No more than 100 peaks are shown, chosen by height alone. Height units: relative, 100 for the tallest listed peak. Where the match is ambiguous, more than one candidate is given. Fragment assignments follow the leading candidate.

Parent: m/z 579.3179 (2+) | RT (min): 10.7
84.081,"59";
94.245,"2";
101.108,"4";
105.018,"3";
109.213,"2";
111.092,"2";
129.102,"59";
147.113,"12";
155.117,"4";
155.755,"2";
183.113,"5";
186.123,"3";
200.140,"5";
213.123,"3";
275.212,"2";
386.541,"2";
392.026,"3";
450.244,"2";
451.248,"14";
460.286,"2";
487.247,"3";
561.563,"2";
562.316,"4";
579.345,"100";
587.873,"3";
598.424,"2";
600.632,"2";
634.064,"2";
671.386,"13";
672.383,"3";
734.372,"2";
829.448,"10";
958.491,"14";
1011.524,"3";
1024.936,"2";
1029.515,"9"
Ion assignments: 84.08 imm(K-NH3), 101.11 a1, 129.10 y1-H2O, 147.11 y1, 183.11 b2-NH3, 200.14 b2, 275.21 y2, 460.29 y4, 487.25 b5, 671.39 y6, 829.45 y8, 958.49 y9, 1011.52 b10, 1029.52 y10
Matches:
1. KAEGTPNQGKK 0.99
PTMs: none
Matched intensity: 55%
Bonds covered: 7 of 10
Protein match: Ribosome-binding protein 1 (RRBP1, Q9P2E9)
Measured neutral mass: 1156.621 Da
Order not fixed by the main ion series: G4-T5, P6-N7, Q8-G9

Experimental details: Sample source (organism): Homo sapiens. Conditions of this sample: material: cell line; strain: JHOS2. Enzyme: trypsin. These are HCD spectra.